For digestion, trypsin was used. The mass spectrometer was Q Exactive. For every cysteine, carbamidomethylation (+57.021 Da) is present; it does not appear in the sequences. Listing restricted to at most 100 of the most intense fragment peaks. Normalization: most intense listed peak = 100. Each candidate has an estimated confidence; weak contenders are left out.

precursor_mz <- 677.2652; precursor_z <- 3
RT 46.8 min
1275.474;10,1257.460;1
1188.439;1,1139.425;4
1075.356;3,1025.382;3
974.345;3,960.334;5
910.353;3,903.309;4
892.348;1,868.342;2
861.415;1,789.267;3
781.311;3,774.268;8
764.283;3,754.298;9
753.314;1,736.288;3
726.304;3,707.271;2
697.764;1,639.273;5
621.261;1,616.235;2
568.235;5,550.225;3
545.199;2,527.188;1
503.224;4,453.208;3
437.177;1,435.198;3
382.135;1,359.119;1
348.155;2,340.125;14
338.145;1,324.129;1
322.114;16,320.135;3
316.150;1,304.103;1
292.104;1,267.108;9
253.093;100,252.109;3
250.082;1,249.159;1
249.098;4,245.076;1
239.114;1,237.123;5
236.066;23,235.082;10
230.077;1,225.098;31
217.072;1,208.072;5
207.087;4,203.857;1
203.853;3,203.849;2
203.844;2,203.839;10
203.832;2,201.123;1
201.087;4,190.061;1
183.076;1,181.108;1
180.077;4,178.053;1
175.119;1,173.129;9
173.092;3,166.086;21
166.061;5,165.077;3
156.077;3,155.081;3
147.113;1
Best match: DHSIDGEHNDEYDHEAF [0.99]
Calculated mass: 2028.7722 Da
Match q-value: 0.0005
Termini: one end was not made by the enzyme
Order not shown by the fragments: D1-H2, G6-E7, Y12-D13, H14-E15
Ion assignments: y1 (166.086) | internal-EA-CO (173.092) | internal-SI-CO (173.129) | internal-EA-H2O (183.076) | internal-EA (201.087) | internal-SI (201.123) | a2 (225.098) | internal-ND (230.077) | b2-H2O (235.082) | y2 (237.123) | internal-EH-CO (239.114) | internal-DE (245.076) | internal-EH-H2O (249.098) | internal-HN (252.109) | b2 (253.093) | internal-EH (267.108) | internal-SID (316.150) | internal-HEA-H2O (320.135) | b3-H2O (322.114) | internal-GEH (324.129) | internal-HEA (338.145) | b3 (340.125) | y3-H2O (348.155) | internal-NDE (359.119) | internal-DHE (382.135) | b4-H2O (435.198) | b8-H2O^2+ (437.177) | b4 (453.208) | y4 (503.224) | internal-EYDH (545.199) | b5-H2O (550.225) | b5 (568.235) | b11-H2O^2+ (616.235) | b12-H2O^2+ (697.764) | a7 (726.304) | b7-H2O (736.288) | b7 (754.298) | b13^2+ (764.283) | y6 (781.311) | y7-H2O (892.348) | y7 (910.353) | y8 (1025.382) | y9 (1139.425)